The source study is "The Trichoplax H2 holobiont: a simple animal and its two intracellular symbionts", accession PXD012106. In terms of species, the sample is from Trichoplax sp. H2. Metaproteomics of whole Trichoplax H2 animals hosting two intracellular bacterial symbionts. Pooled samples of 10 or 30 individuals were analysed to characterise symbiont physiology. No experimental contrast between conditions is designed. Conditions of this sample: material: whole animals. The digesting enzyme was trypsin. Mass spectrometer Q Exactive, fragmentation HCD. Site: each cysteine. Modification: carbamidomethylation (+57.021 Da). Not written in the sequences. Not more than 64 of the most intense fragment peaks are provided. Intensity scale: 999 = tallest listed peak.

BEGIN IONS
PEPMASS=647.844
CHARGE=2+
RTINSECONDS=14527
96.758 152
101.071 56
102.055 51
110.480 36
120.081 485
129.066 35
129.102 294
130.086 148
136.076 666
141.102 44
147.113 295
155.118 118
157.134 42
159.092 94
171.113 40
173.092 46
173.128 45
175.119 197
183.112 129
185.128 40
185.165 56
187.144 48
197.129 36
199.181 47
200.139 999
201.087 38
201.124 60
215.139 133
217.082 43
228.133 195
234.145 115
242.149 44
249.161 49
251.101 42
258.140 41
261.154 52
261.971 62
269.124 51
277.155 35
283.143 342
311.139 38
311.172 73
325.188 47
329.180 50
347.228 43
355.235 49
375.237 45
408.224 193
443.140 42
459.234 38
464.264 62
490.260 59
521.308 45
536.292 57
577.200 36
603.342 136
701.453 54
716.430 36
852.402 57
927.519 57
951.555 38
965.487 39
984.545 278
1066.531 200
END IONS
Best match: YFGPNLLDTVR
Chance of being right: 99%
Elemental formula: C60H91N15O17 | Matched intensity: 34% | Backbone bonds with an ion: 7 of 10 | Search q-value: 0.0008 | Source protein: DNA-directed RNA polymerase II subunit RPB7 (TRIADDRAFT_50378, B3S0W7) | Observed mass: 1293.673 Da
Peaks accounted for: imm(F) (120.081) | imm(Y) (136.076) | y1 (175.119) | int. GPN (269.124) | a2 (283.143) | b2 (311.139) | int. PNL (325.188) | y3 (375.237) | y8^2+ (464.264) | y4 (490.260) | y5 (603.342) | y6 (716.430) | y8 (927.519) | y9 (984.545)